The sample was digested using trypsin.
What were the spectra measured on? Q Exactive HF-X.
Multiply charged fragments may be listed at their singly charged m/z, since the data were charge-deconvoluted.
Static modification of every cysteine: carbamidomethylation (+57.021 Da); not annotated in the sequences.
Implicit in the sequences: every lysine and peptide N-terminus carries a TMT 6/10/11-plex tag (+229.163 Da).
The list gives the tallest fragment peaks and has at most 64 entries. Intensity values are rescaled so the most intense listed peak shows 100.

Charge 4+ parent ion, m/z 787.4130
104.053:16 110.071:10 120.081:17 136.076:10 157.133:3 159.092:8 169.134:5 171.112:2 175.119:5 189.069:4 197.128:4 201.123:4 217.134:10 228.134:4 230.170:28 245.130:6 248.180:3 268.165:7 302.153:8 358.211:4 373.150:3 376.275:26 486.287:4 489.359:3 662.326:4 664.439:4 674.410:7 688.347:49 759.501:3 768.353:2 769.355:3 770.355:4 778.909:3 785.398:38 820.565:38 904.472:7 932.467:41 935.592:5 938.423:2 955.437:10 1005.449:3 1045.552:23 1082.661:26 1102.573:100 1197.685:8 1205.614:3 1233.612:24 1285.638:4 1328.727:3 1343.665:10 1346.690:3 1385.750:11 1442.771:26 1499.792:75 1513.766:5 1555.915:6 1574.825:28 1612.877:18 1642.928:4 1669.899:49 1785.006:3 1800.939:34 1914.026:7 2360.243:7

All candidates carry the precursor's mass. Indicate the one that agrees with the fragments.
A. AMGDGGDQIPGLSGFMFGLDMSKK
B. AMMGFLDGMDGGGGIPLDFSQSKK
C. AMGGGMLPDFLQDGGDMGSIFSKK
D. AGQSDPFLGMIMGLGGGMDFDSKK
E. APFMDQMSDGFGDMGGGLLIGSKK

Answer: D (AGQSDPFLGMIMGLGGGMDFDSKK).

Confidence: 99%
Annotation:
m/z 104.05: M immonium
m/z 120.08: F immonium
m/z 171.11: int. LG
m/z 189.07: int. GM
m/z 217.13: int. PF-CO
m/z 228.13: int. GLG
m/z 230.17: whole tag
m/z 245.13: int. PF
m/z 302.15: int. LGM
m/z 358.21: int. PFL
m/z 376.28: y1
m/z 486.29: b3
m/z 688.35: b5
m/z 785.40: b6
m/z 820.57: y3
m/z 904.47: a7
m/z 932.47: b7
m/z 935.59: y4
m/z 1045.55: b8
m/z 1082.66: y5
m/z 1102.57: b9
m/z 1197.69: y6
m/z 1205.61: a10
m/z 1233.61: b10
m/z 1328.73: y7
m/z 1346.69: b11
m/z 1385.75: y8
m/z 1442.77: y9
m/z 1499.79: y10
m/z 1612.88: y11
m/z 1669.90: y12
m/z 1800.94: y13
m/z 1914.03: y14